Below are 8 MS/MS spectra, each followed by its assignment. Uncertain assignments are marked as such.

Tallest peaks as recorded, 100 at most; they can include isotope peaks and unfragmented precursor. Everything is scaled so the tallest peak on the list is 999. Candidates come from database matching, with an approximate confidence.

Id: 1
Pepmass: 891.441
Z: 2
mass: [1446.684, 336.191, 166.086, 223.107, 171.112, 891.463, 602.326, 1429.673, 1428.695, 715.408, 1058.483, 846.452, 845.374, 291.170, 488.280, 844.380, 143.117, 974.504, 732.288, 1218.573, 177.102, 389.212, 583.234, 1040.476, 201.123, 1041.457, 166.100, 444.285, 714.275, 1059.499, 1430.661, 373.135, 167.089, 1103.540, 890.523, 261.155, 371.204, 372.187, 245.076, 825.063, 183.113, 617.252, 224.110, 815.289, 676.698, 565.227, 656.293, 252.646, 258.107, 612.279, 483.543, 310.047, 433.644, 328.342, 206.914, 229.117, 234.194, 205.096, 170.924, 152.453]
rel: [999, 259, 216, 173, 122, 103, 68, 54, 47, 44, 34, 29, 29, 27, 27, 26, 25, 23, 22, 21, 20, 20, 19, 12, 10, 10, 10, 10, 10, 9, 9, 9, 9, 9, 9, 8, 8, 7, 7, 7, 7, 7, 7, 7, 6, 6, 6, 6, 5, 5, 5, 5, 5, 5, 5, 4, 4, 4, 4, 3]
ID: unassigned

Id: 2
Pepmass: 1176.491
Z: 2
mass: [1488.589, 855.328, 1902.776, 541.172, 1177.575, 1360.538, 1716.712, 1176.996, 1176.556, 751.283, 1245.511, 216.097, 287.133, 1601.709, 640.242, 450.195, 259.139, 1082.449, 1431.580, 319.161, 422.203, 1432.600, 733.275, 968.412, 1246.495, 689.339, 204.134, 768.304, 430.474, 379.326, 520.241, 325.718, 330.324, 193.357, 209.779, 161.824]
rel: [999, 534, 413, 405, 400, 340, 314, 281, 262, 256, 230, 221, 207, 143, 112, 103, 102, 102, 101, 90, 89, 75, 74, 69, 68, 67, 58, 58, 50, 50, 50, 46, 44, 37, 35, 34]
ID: TGGAYGEDLGADYNLSQVC(+119.00)DGK, fairly confident
Elemental formula: C96H146N26O39S2
Fragment matches: y13 1488.589; y7 855.328; y17 1902.776; y4 541.172; y11 1360.538; y15 1716.712; b8 751.283; y10 1245.511; b3 216.097; b4 287.133; y14 1601.709; y5 640.242; b5 450.195; a4 259.139; y9 1082.449; y12 1431.580; y3 319.161; a5 422.203; b8-H2O 733.275; y8 968.412; y2 204.134; y6 768.304

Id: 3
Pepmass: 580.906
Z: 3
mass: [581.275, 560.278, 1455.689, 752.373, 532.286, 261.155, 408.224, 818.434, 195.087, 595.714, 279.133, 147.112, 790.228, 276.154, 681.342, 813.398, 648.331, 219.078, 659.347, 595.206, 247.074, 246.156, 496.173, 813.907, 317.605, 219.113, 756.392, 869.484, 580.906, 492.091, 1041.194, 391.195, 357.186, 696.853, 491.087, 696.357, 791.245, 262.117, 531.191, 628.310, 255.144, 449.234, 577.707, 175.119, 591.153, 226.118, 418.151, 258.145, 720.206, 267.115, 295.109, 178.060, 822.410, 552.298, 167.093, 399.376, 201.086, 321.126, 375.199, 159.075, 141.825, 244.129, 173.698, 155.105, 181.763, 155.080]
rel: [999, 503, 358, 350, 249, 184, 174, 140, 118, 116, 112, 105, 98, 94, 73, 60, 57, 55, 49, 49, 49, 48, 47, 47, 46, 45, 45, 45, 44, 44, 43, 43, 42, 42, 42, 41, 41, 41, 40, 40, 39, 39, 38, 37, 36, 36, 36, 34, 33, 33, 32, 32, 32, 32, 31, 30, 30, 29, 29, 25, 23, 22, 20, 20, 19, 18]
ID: GHENVEAAQAEYIEK with an iron(III) ion in place of three protons (+52.911 Da); the site is not settled, fairly confident
Fragment matches: y6 752.373; b2 195.087; y1 147.112; b7 790.228; y2 276.154; y5 681.342; b11++ 595.206; precursor+++ 580.906; b4 491.087; y2-H2O 258.145; y4 552.298; a2 167.093

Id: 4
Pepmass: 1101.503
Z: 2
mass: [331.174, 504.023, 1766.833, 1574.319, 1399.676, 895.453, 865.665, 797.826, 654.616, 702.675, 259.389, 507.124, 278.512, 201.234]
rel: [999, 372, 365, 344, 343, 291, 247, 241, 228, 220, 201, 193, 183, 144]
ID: unidentified

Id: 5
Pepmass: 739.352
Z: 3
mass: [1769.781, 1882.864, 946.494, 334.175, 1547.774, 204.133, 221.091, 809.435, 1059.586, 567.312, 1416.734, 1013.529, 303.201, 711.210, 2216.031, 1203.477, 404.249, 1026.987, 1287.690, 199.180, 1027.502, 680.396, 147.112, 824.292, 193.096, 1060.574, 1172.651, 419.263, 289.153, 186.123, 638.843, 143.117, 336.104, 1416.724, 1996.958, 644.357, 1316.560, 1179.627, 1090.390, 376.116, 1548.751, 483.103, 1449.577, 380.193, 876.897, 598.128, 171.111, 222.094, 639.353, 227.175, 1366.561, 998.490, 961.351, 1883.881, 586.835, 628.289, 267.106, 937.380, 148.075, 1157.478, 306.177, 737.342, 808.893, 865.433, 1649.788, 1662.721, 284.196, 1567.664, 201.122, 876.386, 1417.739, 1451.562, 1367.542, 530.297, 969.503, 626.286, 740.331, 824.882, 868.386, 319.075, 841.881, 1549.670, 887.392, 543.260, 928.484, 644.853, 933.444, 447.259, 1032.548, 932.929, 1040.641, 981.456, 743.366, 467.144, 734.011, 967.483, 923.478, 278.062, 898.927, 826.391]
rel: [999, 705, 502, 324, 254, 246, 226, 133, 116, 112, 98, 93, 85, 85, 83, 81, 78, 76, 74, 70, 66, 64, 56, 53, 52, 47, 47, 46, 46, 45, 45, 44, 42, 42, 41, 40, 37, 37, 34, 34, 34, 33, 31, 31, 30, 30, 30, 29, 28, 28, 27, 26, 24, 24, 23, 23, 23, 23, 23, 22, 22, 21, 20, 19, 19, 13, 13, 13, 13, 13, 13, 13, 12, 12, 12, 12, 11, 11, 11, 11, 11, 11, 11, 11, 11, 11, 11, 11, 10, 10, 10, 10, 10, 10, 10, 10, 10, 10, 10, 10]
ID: YGIIC(+119.00)MEDLIHEIYTVGK, fairly confident
Elemental formula: C98H154N22O30S3
Fragment matches: y14 1769.781; y15 1882.864; y8 946.494; b3 334.175; y13 1547.774; y2 204.133; b2 221.091; y7 809.435; y9 1059.586; y5 567.312; y12 1416.734; y3 303.201; precursor 2216.031; y4 404.249; y17++ 1026.987; y11 1287.690; int. II-CO 199.180; y6 680.396; y1 147.112; a2 193.096; y10 1172.651; a4 419.263; y2-H2O 186.123; int. GI-CO 143.117; int. IC(+119.00) 336.104; int. MED 376.116; int. C(+119.00)ME 483.103; int. IHE 380.193; int. C(+119.00)MED 598.128; int. GI 171.111; b2 iso1 222.094; int. II 227.175; y16++ 998.490; y15 iso1 1883.881; y10++ 586.835; int. HE 267.106; a3 306.177; int. GII 284.196; int. TV 201.122; y14-H2O++ 876.386; y12 iso1 1417.739; y9++ 530.297; y8-H2O 928.484; b4 447.259; y15-H2O++ 932.929; int. IC(+119.00)M 467.144

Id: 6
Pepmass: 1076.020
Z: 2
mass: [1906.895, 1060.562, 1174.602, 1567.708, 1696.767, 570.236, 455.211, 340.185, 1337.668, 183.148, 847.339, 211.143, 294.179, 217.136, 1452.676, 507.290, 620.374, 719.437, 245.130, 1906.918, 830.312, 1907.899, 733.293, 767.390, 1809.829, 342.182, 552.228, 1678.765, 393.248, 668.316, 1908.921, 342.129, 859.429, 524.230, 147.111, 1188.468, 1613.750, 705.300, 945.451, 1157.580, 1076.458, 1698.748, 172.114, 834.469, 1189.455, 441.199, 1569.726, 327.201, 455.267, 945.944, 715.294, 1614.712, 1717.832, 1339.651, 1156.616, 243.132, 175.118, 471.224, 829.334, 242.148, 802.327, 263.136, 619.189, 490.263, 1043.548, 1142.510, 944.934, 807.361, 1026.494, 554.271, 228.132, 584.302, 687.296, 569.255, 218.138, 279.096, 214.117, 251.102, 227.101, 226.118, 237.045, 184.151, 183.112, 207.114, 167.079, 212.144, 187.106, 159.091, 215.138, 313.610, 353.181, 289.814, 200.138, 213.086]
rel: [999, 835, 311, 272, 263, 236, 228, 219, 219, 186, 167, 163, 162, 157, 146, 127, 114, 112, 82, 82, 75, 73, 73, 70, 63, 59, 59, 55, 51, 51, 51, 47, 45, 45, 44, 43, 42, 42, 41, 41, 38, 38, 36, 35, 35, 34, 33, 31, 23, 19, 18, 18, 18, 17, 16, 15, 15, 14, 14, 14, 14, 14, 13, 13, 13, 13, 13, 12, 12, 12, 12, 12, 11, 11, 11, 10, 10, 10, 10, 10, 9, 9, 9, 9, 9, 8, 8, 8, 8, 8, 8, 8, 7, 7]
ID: MLPLEDDYNPEDVLNVFK, confident
Elemental formula: C97H147N21O32S
Fragment matches: y9 1060.562; y10 1174.602; y13 1567.708; y14 1696.767; int. PLEDD 570.236; int. PLED 455.211; int. PLE 340.185; y11 1337.668; int. LP-CO 183.148; int. LP 211.143; y2 294.179; a2 217.136; y12 1452.676; y4 507.290; y5 620.374; y6 719.437; b2 245.130; y16 1906.918; y15 1809.829; b3 342.182; y14-H2O 1678.765; y3 393.248; int. PEDVLN 668.316; int. PED 342.129; y1 147.111; y16-NH3++ 945.451; y10-NH3 1157.580; y7 834.469; int. VLN 327.201; b4 455.267; y16-NH3++ iso1 945.944; int. LE 243.132; y4-NH3 490.263; y9-NH3 1043.548; y16-H2O++ 944.934; int. LN 228.132; b5 584.302; a2 iso1 218.138; int. DY 279.096; int. NV 214.117; int. DY-CO 251.102; int. PE 227.101; int. LP-CO iso1 184.151; int. LP iso1 212.144; int. LE-CO 215.138; int. LN-CO 200.138

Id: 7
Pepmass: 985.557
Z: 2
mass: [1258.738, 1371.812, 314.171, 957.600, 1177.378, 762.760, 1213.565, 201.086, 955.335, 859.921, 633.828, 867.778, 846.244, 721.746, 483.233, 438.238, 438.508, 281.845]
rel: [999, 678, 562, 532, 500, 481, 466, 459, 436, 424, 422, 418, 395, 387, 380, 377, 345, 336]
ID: AELADVLTEAVVDSILAIK, fairly confident
Elemental formula: C88H152N20O30
Fragment matches: y12 1258.738; y13 1371.812; b3 314.171; y9 957.600; b2 201.086

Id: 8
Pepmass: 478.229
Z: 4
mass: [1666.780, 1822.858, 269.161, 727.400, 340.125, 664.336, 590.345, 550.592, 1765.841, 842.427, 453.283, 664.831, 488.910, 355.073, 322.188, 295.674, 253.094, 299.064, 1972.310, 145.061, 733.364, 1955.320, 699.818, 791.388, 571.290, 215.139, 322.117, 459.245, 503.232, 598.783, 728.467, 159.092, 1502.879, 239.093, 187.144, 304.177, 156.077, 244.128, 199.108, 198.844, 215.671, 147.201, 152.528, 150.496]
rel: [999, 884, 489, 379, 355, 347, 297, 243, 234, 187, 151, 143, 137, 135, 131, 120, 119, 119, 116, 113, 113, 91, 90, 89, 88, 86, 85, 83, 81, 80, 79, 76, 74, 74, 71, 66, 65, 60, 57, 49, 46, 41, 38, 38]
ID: SGVSDHWALDDHHALHL, confident
Elemental formula: C84H120N26O26
Fragment matches: y14 1666.780; y16 1822.858; y2 269.161; y6 727.400; int. SDH 340.125; y11++ 664.336; y5 590.345; y15 1765.841; y7 842.427; y4 453.283; y12+++ 488.910; int. HAL 322.188; y5++ 295.674; int. DH 253.094; b2 145.061; y10++ 571.290; int. SDH-H2O 322.117; int. HHAL 459.245; W immonium 159.092; b3 244.128

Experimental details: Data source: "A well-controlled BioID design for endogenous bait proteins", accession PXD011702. Sample organism: Homo sapiens. The study develops a BioID proximity-labelling design for endogenous p53 in which a T2A-BirA* module is knocked into the TP53 locus and a base editor converts T2A cleavage into a p53-BirA* fusion, giving isogenic control and bait populations. Endogenous-design samples are compared with forced overexpression of p53-BirA* and parental controls by label-free quantification after doxorubicin treatment, in biological triplicate. Cleaved with trypsin. Measurements were performed with Q Exactive as the instrument. Charge deconvolution was applied to those fragments whose charge was readable.